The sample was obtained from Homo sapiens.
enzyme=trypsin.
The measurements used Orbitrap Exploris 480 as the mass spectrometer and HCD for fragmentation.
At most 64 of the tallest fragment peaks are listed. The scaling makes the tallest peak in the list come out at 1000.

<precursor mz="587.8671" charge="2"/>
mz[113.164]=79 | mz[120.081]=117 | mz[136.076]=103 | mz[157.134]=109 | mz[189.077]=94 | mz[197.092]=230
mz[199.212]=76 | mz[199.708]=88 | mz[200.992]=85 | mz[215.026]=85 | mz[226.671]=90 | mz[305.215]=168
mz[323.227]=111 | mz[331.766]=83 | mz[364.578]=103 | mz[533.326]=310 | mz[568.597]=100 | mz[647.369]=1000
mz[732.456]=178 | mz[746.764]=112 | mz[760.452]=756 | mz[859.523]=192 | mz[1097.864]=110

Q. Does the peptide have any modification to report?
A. Affirmative: a TMTpro tag on the N-terminus.

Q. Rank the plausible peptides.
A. [TMTpro]-LDNLVAIL
Match probability: 95%

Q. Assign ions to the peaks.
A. 305.215 intact tag | 533.326 b_2 | 647.369 b_3 | 732.456 a_4 | 760.452 b_4 | 859.523 b_5